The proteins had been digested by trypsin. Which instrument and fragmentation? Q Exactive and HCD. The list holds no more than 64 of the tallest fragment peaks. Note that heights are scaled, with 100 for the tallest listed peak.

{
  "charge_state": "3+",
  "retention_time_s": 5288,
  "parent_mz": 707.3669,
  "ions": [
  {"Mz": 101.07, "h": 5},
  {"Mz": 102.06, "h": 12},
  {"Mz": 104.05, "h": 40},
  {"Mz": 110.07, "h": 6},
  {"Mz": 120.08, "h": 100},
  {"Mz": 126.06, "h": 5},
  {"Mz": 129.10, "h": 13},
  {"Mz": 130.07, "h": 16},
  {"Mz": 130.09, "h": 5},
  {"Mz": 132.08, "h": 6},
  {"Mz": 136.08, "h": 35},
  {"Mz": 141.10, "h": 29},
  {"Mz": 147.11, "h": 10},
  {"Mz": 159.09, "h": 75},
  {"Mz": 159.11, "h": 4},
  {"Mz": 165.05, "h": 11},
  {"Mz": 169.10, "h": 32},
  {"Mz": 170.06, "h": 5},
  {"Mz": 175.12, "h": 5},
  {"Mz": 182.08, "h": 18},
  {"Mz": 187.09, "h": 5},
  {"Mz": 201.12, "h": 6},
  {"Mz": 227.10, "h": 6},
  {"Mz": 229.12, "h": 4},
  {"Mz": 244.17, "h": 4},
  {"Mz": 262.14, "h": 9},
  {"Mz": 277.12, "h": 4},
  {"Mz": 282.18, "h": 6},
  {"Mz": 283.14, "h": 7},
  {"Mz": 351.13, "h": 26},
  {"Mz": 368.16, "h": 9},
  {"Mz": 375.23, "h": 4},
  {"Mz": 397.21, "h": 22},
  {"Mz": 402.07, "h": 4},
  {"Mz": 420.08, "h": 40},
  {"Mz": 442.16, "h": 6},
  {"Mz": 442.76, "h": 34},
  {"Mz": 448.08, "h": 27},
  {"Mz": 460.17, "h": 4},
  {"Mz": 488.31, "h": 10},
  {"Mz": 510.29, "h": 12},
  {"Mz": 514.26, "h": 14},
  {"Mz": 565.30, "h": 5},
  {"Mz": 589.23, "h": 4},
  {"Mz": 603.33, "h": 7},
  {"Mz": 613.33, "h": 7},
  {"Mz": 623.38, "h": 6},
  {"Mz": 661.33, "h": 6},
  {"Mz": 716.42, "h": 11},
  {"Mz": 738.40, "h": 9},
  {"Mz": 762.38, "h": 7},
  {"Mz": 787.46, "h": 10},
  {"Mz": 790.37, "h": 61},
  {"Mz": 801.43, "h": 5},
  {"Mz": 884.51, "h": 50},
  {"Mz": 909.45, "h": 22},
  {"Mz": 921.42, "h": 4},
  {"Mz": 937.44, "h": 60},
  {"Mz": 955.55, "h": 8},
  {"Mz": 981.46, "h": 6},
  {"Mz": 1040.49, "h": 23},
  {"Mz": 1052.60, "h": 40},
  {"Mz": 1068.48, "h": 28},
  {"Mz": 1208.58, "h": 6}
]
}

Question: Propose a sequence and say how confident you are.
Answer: LREDFEFMPAPALDLLDK [90%]

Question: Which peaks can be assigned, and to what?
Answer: 120.08 Imm-F, 790.37 b6, 937.44 b7, 884.51 y8, 104.05 Imm-M, 1052.60 y10, 442.76 y8++, 169.10 internal PA, 141.10 internal PA-CO, 1068.48 b8, 1040.49 a8, 909.45 a7, 397.21 internal PALD, 514.26 b4, 129.10 y1-H2O, 510.29 internal PALDL, 102.06 Imm-E, 716.42 y6, 488.31 y4, 787.46 y7, 147.11 y1, 262.14 y2, 955.55 y9, 603.33 y5, 762.38 a6, 282.18 internal PAL, 201.12 internal LD-CO, 661.33 b5, 623.38 internal PALDLL, 565.30 internal PAPALD, 130.09 y1-NH3, 229.12 internal LD, 375.23 y3, 277.12 internal FE

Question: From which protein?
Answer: Cyclin-dependent kinase 12 (Cdk12, Q9VP22), residues 1060 to 1077.

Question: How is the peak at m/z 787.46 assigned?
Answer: m/z 787.46 = y7; the last 7 residues (ALDLLDK), charge 1+.